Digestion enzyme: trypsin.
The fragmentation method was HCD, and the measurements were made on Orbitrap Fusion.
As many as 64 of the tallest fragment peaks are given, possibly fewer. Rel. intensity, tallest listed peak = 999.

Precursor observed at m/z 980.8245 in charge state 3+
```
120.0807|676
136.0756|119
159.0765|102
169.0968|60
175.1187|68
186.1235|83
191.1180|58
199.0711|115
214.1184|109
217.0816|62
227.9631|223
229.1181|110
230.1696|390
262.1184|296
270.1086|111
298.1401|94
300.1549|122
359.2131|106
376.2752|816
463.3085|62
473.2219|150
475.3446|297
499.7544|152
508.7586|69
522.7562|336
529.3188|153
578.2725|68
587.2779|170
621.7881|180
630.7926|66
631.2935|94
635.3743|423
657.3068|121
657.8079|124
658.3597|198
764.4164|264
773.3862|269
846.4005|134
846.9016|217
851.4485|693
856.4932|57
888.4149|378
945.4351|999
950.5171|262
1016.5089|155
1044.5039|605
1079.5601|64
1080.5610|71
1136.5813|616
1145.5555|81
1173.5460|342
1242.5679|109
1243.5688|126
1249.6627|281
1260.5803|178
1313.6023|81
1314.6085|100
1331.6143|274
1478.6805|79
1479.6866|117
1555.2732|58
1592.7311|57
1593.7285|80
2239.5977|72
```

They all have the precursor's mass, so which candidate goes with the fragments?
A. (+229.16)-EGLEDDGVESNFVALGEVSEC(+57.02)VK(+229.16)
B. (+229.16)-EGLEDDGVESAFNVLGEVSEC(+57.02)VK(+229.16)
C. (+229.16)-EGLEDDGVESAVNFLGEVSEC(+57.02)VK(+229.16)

Option B: (+229.16)-EGLEDDGVESAFNVLGEVSEC(+57.02)VK(+229.16).

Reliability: 0.99
Ions assigned: 120.0807: immonium F | 159.0765: internal-SA | 186.1235: internal-NV-CO | 199.0711: internal-ES-H2O | 214.1184: internal-NV | 217.0816: internal-ES | 229.1181: internal-VE | 230.1696: cleaved tag | 262.1184: internal-FN | 300.1549: internal-GLE | 359.2131: b(1) | 376.2752: y(1) | 475.3446: y(2) | 529.3188: b(3) | 635.3743: y(3) | 658.3597: b(4) | 764.4164: y(4) | 773.3862: b(5) | 851.4485: y(5) | 888.4149: b(6) | 945.4351: b(7) | 950.5171: y(6) | 1016.5089: a(8) | 1044.5039: b(8) | 1079.5601: y(7) | 1080.5610: y(7) 13C | 1136.5813: y(8) | 1145.5555: a(9) | 1173.5460: b(9) | 1242.5679: b(10)-H2O | 1243.5688: b(10)-H2O 13C | 1249.6627: y(9) | 1260.5803: b(10) | 1313.6023: b(11)-H2O | 1314.6085: b(11)-H2O 13C | 1331.6143: b(11) | 1478.6805: b(12) | 1479.6866: b(12) 13C | 1592.7311: b(13) | 1593.7285: b(13) 13C